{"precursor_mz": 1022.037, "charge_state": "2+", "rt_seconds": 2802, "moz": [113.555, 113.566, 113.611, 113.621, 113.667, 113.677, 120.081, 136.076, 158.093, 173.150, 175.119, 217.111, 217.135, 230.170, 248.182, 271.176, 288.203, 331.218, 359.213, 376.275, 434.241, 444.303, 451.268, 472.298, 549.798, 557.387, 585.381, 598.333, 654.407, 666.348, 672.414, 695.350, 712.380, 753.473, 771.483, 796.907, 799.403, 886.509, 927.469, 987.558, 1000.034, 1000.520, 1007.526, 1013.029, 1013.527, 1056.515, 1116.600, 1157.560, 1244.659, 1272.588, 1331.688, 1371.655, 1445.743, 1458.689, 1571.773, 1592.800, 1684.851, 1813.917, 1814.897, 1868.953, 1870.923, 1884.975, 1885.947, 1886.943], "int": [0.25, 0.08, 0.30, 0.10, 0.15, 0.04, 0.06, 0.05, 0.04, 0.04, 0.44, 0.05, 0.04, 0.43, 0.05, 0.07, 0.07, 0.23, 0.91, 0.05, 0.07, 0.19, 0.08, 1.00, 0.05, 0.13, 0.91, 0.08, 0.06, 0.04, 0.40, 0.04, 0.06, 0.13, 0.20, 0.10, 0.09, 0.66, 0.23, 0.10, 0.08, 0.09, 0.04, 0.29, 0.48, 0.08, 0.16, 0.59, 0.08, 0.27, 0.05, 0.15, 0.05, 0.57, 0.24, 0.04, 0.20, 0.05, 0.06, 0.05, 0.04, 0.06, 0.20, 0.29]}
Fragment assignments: immonium F at 120.081 | immonium Y at 136.076 | y1-17 at 158.093 | y1 at 175.119 | whole tag at 230.170 | y2-17 at 271.176 | y2 at 288.203 | a1 at 331.218 | b1 at 359.213 | y3-17 at 434.241 | a2 at 444.303 | y3 at 451.268 | b2 at 472.298 | a3 at 557.387 | b3 at 585.381 | y4 at 598.333 | b4-18 at 654.407 | b4 at 672.414 | y5-17 at 695.350 | y5 at 712.380 | b5-18 at 753.473 | b5 at 771.483 | b6 at 886.509 | y7 at 927.469 | b7 at 987.558 | precursor-18^2 at 1013.029 | precursor-17^2 at 1013.527 | y8 at 1056.515 | b8 at 1116.600 | y9 at 1157.560 | b9 at 1244.659 | y10 at 1272.588 | b10 at 1331.688 | y11 at 1371.655 | b11 at 1445.743 | y12 at 1458.689 | y13 at 1571.773 | b12 at 1592.800 | y14 at 1684.851 | b14 at 1868.953
Sequences that fit:
1. (+229.16)-ELISVDTEQSNFYLR | high, 99%
PTMs: a TMT 6/10/11-plex tag on the N-terminus | Chemical formula: C88[13C]4H144N21[15N]O30 | Monoisotopic mass: 2042.0523 Da | Bond coverage: 14 of 14 | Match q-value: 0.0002 | Protein's organism: Rattus norvegicus | Residues whose order the peaks leave open: none

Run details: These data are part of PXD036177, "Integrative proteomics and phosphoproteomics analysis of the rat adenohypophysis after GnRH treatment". Source organism: Rattus norvegicus. Recorded for this sample: material: adenohypophysis; multiplexed conditions: negative control and GnRH (gonadorelin) treated. Digested with trypsin. Mass spectrometer: Q Exactive HF. Fragmentation method: HCD.